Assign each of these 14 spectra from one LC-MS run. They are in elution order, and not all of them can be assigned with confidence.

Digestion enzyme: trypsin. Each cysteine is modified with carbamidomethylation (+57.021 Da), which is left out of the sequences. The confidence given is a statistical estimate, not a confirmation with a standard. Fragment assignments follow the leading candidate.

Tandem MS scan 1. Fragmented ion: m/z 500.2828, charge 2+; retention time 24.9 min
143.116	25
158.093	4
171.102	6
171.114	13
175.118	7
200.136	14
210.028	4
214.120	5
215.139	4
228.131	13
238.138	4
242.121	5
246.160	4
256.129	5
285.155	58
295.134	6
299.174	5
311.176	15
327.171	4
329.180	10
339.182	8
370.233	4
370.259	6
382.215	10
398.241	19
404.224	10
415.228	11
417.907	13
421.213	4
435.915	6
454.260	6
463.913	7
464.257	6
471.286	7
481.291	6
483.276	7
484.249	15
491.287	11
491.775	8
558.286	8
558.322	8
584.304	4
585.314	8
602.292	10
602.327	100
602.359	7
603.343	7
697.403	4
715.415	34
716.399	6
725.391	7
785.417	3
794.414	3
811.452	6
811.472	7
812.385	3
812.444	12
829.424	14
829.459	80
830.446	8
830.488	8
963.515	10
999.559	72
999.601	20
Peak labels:
a(2) 143.116
y(1)-NH3 158.093
b(2) 171.114
y(1) 175.118
internal-VN 214.120
internal-LT 215.139
y(2) 246.160
internal-PSA 256.129
b(3) 285.155
b(4) 398.241
y(4) 404.224
y(8)²⁺ 415.228
y(5)-H2O 483.276
y(5)-NH3 484.249
parent-H2O²⁺ 491.287
parent-NH3²⁺ 491.775
y(6)-H2O 584.304
y(6) 602.327
y(7)-H2O 697.403
y(7) 715.415
y(8)-H2O 811.452
y(8) 829.459
parent 999.559
Putative peptide: AVNLTPSAAR
Estimated confidence: 99%

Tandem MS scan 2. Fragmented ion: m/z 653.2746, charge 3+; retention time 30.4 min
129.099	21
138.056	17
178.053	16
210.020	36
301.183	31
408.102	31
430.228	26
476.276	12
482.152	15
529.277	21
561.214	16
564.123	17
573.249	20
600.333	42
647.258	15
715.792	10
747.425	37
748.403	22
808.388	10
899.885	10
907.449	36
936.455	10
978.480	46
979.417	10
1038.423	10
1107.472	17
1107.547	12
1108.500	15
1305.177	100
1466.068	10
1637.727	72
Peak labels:
y(3) 301.183
b(3) 408.102
y(4) 430.228
y(6) 600.333
y(8) 907.449
y(9) 978.480
y(15) 1637.727
Putative peptide: CCSAEDKEACFAVEGPK
Estimated confidence: 90%

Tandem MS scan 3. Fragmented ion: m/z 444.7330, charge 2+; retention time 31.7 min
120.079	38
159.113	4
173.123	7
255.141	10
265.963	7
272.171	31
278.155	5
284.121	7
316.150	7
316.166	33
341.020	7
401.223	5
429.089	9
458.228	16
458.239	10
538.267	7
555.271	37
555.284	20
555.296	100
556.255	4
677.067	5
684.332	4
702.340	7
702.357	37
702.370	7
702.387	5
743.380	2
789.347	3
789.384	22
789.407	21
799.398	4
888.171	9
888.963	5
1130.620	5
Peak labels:
Imm-F 120.079
a(2) 159.113
y(2)-NH3 255.141
y(2) 272.171
internal-PGE 284.121
b(3)-H2O 316.166
y(4) 458.239
y(5)-NH3 538.267
y(5) 555.284
y(6) 702.357
y(7) 789.384
Putative peptide: VSFPGEPR
Estimated confidence: 99%

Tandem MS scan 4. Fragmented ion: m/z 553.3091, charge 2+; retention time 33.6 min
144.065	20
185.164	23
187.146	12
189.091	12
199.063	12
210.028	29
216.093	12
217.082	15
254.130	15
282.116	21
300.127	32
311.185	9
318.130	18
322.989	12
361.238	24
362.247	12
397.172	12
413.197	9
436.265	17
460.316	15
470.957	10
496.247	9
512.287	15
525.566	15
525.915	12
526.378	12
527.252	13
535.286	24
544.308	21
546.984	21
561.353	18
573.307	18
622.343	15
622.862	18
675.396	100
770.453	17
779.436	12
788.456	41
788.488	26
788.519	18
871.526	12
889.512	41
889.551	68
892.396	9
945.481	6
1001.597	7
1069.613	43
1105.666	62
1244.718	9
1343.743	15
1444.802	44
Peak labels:
b(2) 217.082
b(3) 318.130
y(3) 361.238
b(4)-H2O 413.197
y(8)-H2O²⁺ 436.265
parent-H2O²⁺ 544.308
y(6) 675.396
y(7) 788.488
y(8)-H2O 871.526
y(8) 889.551
Putative peptide: TDTLVQSTIK
Estimated confidence: 90%

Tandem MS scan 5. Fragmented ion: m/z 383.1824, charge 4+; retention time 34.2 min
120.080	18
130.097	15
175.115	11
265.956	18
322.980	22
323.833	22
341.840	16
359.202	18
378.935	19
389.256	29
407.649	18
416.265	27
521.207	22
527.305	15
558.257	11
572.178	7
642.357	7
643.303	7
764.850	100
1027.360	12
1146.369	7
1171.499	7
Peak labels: no ion series assigned
Putative peptide: unassigned

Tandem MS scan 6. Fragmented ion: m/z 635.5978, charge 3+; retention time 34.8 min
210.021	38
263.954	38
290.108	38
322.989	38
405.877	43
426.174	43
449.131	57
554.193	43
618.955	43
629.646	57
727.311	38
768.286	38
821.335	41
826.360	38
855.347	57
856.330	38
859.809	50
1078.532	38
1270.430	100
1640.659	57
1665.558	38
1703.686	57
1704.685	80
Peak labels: no ion series assigned
Putative peptide: unassigned

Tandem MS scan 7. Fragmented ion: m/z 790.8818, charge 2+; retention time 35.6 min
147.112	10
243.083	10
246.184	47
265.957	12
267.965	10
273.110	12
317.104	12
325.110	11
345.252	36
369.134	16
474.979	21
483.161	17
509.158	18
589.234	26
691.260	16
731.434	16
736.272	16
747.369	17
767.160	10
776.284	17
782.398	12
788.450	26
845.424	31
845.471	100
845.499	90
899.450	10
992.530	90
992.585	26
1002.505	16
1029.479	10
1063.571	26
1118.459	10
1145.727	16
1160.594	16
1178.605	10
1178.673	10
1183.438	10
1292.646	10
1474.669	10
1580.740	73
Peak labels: no ion series assigned
Putative peptide: unknown

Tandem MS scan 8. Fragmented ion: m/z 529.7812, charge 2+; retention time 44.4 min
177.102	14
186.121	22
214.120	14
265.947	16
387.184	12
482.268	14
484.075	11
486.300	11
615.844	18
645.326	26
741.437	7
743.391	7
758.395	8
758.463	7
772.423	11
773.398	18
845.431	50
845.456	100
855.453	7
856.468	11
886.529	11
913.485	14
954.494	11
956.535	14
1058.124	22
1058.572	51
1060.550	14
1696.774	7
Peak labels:
a(2) 186.121
b(2) 214.120
y(4) 482.268
y(5) 645.326
y(6) 758.395
y(7) 845.431
Putative peptide: NVSLYSFTK
Estimated confidence: 99%

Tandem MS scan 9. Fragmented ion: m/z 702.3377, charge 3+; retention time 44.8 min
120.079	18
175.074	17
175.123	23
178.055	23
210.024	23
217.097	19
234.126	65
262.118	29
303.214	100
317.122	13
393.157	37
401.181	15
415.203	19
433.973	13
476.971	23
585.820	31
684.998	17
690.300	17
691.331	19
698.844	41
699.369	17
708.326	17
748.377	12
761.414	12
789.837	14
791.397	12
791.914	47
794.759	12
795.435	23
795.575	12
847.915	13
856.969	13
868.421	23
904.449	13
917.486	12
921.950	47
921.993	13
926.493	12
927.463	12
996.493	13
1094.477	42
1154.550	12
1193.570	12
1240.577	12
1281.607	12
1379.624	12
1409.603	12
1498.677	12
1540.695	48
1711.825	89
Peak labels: no ion series assigned
Putative peptide: unidentified

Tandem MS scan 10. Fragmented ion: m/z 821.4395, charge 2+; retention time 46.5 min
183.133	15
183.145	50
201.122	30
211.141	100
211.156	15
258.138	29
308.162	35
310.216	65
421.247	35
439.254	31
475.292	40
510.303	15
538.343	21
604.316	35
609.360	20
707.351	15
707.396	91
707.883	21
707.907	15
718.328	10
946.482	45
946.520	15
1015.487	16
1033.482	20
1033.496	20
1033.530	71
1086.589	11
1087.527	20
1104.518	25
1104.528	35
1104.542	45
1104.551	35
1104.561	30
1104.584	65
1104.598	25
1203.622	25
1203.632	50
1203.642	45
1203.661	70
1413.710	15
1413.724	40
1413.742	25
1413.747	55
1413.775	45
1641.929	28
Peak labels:
a(2) 201.122
b(3)-H2O 308.162
b(4)-H2O 421.247
b(4) 439.254
y(4) 475.292
b(6) 609.360
y(8) 946.482
y(10)-NH3 1087.527
y(10) 1104.551
y(11) 1203.622
y(13) 1413.747
Putative peptide: EVPLVASNDIESLQK
Estimated confidence: 90%

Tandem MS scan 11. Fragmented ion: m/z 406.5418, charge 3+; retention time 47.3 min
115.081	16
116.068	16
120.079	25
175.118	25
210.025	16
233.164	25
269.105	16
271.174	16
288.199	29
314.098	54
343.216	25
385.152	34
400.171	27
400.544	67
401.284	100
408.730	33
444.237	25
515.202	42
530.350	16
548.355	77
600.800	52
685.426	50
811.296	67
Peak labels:
Imm-F 120.079
y(1) 175.118
internal-MH 269.105
y(2)-NH3 271.174
y(2) 288.199
b(3)-NH3 314.098
y(5)²⁺ 343.216
b(7)-H2O²⁺ 400.171
parent-H2O³⁺ 400.544
y(3) 401.284
y(6)²⁺ 408.730
y(4) 548.355
y(5) 685.426
Putative peptide: QSDAMHFLLR
Estimated confidence: 99%

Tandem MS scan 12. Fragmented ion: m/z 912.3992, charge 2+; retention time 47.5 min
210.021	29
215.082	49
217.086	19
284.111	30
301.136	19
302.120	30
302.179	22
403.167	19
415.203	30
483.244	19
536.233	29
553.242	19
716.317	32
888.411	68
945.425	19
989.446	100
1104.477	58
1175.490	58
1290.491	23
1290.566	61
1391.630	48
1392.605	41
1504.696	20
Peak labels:
b(2)-H2O 215.082
b(3)-H2O 302.120
b(4)-H2O 415.203
y(4)-NH3 536.233
y(5) 716.317
y(7) 888.411
y(8) 989.446
y(9) 1104.477
y(11) 1290.566
y(13) 1504.696
Putative peptide: MTSLTDADTATYFCAR
Estimated confidence: 90%

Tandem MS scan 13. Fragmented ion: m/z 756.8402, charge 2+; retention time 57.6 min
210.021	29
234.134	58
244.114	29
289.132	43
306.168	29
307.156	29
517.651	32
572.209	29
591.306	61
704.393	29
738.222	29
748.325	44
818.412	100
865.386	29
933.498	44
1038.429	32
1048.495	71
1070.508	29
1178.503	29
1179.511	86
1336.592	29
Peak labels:
a(2) 306.168
y(5) 591.306
y(6) 704.393
parent-NH3²⁺ 748.325
y(9) 1048.495
Putative peptide: WFMDDNLDSELK
Estimated confidence: 90%

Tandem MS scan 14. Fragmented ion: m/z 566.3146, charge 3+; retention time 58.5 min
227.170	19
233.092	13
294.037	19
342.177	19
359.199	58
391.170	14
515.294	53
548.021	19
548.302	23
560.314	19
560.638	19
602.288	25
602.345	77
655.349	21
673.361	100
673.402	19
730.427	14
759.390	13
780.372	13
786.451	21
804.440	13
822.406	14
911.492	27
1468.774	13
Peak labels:
y(3)-NH3 342.177
y(3) 359.199
y(5) 515.294
parent-H2O³⁺ 560.314
parent-NH3³⁺ 560.638
y(7)-H2O 655.349
y(7) 673.361
b(7)-H2O 730.427
y(8) 786.451
b(8) 911.492
Putative peptide: LLIYSASYLASGVPSR
Estimated confidence: 90%